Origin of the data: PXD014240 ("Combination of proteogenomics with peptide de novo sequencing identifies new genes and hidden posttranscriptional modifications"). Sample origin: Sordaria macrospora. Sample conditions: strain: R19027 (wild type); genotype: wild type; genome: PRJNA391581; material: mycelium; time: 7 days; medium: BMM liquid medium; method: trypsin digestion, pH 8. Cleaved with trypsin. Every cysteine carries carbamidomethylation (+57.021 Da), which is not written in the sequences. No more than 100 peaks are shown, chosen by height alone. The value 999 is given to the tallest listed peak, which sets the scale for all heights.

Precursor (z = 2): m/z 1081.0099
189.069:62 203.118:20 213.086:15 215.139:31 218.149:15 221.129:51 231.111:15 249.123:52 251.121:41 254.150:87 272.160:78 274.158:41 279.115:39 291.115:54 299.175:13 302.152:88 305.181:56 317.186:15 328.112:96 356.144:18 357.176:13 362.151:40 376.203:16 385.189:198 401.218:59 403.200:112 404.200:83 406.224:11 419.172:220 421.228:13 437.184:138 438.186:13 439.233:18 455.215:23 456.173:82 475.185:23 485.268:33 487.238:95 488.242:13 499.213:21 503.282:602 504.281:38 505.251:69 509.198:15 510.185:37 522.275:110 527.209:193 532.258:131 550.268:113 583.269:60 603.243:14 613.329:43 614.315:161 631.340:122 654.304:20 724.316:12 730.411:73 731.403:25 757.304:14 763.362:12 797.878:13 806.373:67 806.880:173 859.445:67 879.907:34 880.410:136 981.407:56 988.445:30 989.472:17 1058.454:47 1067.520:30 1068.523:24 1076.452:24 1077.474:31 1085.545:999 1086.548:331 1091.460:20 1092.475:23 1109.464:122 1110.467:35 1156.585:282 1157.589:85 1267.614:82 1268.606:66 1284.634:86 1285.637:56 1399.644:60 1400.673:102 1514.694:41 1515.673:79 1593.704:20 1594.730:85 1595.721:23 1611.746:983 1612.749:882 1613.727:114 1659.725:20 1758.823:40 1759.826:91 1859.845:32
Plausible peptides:
1. MGITFPDDQAPEEVQPTSAK | confident, 99%
Precursor error: +0.3 ppm
Explained intensity: 76%
Bond coverage: 16 of 19
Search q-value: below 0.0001
Source protein: Uncharacterized protein (SMACR_00141, A0A8S8ZJ23)
Order taken from the database: M1-G2, P11-E12, A19-K20
Annotation:
m/z 218.15: y2
m/z 305.18: y3
m/z 406.22: y4
m/z 503.28: y5
m/z 631.34: y6
m/z 730.41: y7
m/z 859.45: y8
m/z 1085.55: y10
m/z 1156.59: y11
m/z 1284.63: y12
m/z 1399.64: y13
m/z 1514.69: y14
m/z 1611.75: y15
m/z 806.37: y15(2+)
m/z 1758.82: y16
m/z 879.91: y16(2+)
m/z 1859.85: y17
m/z 189.07: b2
m/z 302.15: b3
m/z 403.20: b4
m/z 550.27: b5
m/z 1076.45: b10
m/z 485.27: y5-H2O
m/z 613.33: y6-H2O
m/z 614.32: y6-NH3
m/z 1067.52: y10-H2O
m/z 1267.61: y12-NH3
m/z 1594.73: y15-NH3
m/z 385.19: b4-H2O
m/z 532.26: b5-H2O
m/z 1058.45: b10-H2O
m/z 274.16: a3
m/z 522.28: a5
m/z 213.09: int. PD
m/z 215.14: int. IT
m/z 221.13: int. TF-CO
m/z 231.11: int. TF-H2O
m/z 249.12: int. TF
m/z 254.15: int. GIT-H2O
m/z 272.16: int. GIT
m/z 328.11: int. PDD
m/z 356.14: int. PEE
m/z 357.18: int. EVQ
m/z 455.22: int. PEEV
m/z 456.17: int. PDDQ
m/z 527.21: int. PDDQA
m/z 583.27: int. PEEVQ
m/z 504.28: y5 isotope
m/z 1068.52: y10-H2O isotope
m/z 1086.55: y10 isotope
m/z 1157.59: y11 isotope
m/z 1285.64: y12 isotope
m/z 1595.72: y15-NH3 isotope
m/z 1612.75: y15 isotope